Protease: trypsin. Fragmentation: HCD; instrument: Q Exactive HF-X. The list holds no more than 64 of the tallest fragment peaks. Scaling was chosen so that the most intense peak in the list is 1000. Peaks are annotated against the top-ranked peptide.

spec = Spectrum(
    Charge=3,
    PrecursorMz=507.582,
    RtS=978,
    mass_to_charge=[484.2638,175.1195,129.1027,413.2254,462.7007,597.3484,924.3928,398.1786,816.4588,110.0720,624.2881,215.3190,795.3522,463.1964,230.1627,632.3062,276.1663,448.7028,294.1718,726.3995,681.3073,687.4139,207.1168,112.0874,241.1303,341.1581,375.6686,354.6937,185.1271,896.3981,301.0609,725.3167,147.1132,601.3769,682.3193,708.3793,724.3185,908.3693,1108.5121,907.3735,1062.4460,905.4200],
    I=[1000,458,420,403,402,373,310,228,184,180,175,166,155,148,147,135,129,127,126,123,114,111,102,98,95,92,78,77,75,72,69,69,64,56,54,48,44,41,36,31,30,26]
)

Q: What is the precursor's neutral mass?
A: The m/z less the proton mass (1.00728), all multiplied by 3, is 1519.724 Da.

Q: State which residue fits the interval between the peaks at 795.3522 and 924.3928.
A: A gap of 129.0406 fits glutamate (E), residue mass 129.0426.

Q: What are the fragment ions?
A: 175.1195 [y1 +R], 276.1663 [y2 +T], 413.2254 [y3 +H], 207.1168 [y3^2], 484.2638 [y4 +A], 597.3484 [y5 +I], 294.1718 [b2 +RH], 624.2881 [b5 +QSD], 681.3073 [b6 +G], 341.1581 [b6^2], 795.3522 [b7 +N], 398.1786 [b7^2], 924.3928 [b8 +E], 462.7007 [b8^2], 1108.5121 [b10 +IA], 708.3793 [y6-H2O], 354.6937 [y6-H2O^2], 907.3735 [b8-NH3], 896.3981 [a8], 185.1271 [int(IA)], 110.0720 [H immonium], 112.0874 [R-NH3 immonium]

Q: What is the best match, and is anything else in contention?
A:
- RHQSDGNEIAHTR, 0.99

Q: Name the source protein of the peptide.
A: Signal-induced proliferation-associated 1-like protein 1 (Sipa1l1, Q8C0T5), residues 1484 to 1496.

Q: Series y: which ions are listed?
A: y1, y2, y3, y4 and y5.